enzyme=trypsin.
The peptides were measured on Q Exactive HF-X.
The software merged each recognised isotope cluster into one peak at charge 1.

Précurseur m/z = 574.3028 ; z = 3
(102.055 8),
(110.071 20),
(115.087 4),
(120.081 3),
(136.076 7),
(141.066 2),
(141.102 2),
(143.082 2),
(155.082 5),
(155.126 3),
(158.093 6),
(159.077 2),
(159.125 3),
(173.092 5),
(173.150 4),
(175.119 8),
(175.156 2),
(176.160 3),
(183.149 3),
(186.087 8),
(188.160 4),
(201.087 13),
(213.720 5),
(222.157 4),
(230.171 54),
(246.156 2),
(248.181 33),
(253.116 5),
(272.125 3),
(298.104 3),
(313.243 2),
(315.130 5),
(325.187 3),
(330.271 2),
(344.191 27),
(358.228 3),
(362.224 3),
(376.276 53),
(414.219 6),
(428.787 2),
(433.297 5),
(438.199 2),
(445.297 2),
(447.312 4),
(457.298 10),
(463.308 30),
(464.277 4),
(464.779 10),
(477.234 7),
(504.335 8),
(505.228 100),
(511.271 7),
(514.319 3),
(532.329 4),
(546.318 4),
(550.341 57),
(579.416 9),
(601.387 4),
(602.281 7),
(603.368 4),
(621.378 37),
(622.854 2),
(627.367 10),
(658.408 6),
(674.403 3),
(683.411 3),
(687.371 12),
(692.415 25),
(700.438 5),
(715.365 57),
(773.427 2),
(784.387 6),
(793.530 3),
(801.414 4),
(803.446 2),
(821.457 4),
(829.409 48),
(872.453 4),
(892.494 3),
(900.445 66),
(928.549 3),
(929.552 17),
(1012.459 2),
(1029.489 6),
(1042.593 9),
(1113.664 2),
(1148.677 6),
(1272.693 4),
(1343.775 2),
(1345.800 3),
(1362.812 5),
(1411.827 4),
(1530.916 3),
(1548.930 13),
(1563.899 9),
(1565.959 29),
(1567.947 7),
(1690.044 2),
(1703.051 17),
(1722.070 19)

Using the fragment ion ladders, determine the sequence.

Precursor m/z = 574.3028, charge = 3+, neutral mass = 1719.887 Da.

y ions in order from the C-terminus, measured from water plus a proton (19.018):
y1 376.276: +357.258 = K(+229.16)
y2 463.308: +87.032 = S
y3 550.341: +87.033 = S
y4 621.378: +71.037 = A
y5 692.415: +71.037 = A
y6 821.457: +129.042 = E
y7 892.494: +71.037 = A
What remains between the final y ion and the whole peptide (MH+)? 828.40 = unidentified residues

The b ladder begins at 1.007 (a proton) and is read from the N-terminus:
b2 505.228: +504.221 = tentatively C(+57.02) + D, after taking off the terminal +229.16, order unknown
b3 602.281: +97.053 = P
b4 715.365: +113.084 = L/I
b5 829.409: +114.044 = N
b6 900.445: +71.036 = A
b7 1029.489: +129.044 = E

The steps fix [504.221 Da]PLNAEAASSK(+229.16), where a mass stands for residues that they leave open. Any L could be I.

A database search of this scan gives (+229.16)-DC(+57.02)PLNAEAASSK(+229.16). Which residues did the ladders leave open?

(+229.16)-DC(+57.02) weighs 504.221, for the gap of 504.221.
Peptide mass: 1719.887 Da (calculated).

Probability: 99%
Assigned peaks:
mz,ion
102.055,imm(E)
115.087,internal AA-28
141.066,internal AS-18
143.082,internal AA
158.093,internal NA-28
159.077,internal AS
173.092,internal AE-28
186.087,internal NA
201.087,internal AE
230.171,cleaved tag
272.125,internal AEA
315.130,internal NAE
325.187,internal PLN
376.276,y1
445.297,y2-18
463.308,y2
477.234,a2
505.228,b2
532.329,y3-18
550.341,y3
602.281,b3
603.368,y4-18
621.378,y4
674.403,y5-18
687.371,a4
692.415,y5
715.365,b4
801.414,a5
803.446,y6-18
821.457,y6
829.409,b5
872.453,a6
892.494,y7
900.445,b6
1012.459,b7-17
1029.489,b7